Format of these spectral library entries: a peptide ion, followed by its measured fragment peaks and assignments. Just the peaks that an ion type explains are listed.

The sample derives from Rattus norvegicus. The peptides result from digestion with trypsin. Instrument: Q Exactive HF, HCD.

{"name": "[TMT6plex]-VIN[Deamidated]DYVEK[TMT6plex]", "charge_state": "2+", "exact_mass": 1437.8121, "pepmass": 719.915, "moz": [230.1705,301.2471,329.2410,376.2755,442.3216,505.3219,557.3511,604.3906,672.3802,710.9214,767.4520,882.4698,997.5093,1063.5591,1110.5981], "RelativeIntensity": [100,23,55,52,34,13,69,11,19,8,36,47,33,10,22], "assignment": ["tag ion","a1","b1","y1","b2","y2","b3","y3","b4","parent-H2O 2+","y4","y5","y6","b7","y7"]}
Reliability: 99%

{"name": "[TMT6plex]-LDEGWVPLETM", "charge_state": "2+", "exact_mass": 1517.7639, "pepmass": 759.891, "moz": [102.0558,104.0536,150.0585,159.0918,230.1709,251.1064,340.1873,343.2550,362.1390,441.2379,458.2791,572.2778,587.3258,590.2841,644.3417,802.4288,830.4250,901.4989,929.4938,1139.6300], "RelativeIntensity": [7,5,25,9,34,24,44,12,7,15,9,8,11,29,20,28,88,16,100,7], "assignment": ["imm E","imm M","y1","imm W","tag ion","y2","internal PLE","b1","y3-H2O","internal PLET","b2","y5-H2O","b3","y5","b4","a5","b5","a6","b6","b8"]}
Reliability: 99%

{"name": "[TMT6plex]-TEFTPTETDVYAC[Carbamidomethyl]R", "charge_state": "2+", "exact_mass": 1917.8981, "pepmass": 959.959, "moz": [136.0764,175.1195,230.1707,303.2266,318.1237,331.2195,335.1521,389.1620,406.1877,432.2694,460.2615,544.2239,552.2283,569.2556,579.3411,607.3323,668.3204,680.3820,690.3737,708.3782,884.3934,906.4794,950.9539,1035.5221,1211.5389,1251.5942,1312.5872,1350.6742,1459.6635], "RelativeIntensity": [7,41,68,12,20,31,8,13,7,12,67,7,10,8,12,49,100,15,8,94,22,7,46,15,77,55,22,15,24], "assignment": ["imm Y","y1","tag ion","a1","y2-NH3","b1","y2","y3-NH3","y3","a2","b2","internal PTETD","y4-NH3","y4","a3","b3","y5","a4","b4-H2O","b4","y7","b6","parent-H2O 2+","b7","y10","b9","y11","b10","y12"]}
Reliability: 99%